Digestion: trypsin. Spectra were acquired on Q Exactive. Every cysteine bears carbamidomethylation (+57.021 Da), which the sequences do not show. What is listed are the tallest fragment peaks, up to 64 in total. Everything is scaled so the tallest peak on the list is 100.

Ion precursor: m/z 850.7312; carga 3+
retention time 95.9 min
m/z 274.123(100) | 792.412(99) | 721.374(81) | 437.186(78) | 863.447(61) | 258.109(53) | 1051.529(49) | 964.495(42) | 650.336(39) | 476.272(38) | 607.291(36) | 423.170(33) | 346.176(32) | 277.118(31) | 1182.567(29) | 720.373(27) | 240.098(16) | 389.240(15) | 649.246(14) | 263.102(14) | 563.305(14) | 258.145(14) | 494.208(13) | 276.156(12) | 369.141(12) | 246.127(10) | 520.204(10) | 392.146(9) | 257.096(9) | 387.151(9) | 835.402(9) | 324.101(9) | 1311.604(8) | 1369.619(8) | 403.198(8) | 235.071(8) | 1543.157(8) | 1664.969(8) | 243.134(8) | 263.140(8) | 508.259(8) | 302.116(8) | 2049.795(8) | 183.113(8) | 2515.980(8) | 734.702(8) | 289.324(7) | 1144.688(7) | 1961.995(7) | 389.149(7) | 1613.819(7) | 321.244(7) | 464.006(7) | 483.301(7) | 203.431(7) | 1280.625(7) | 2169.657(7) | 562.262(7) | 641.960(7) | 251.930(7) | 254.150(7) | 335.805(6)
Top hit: LCYVALDFEQEMSTAAASSSLEK (very high)
Intensity explained: 80%
Peak assignments:
ion	m/z
internal-EQ-H2O	240.098
internal-LE	243.134
a(2)	246.127
internal-EQ	258.109
y(2)-H2O	258.145
internal-DF	263.102
internal-YV	263.140
b(2)	274.123
y(2)	276.156
internal-FE	277.118
internal-CY	324.101
internal-EQE-H2O	369.141
internal-EQE	387.151
internal-QEM	389.149
y(3)	389.240
internal-DFE	392.146
internal-CYV	423.170
b(3)	437.186
y(4)	476.272
internal-CYVA	494.208
internal-DFEQ	520.204
y(5)	563.305
b(5)	607.291
y(6)	650.336
b(6)	720.373
y(7)	721.374
y(8)	792.412
b(7)	835.402
y(9)	863.447
y(10)	964.495
y(11)	1051.529
y(12)	1182.567
y(13)	1311.604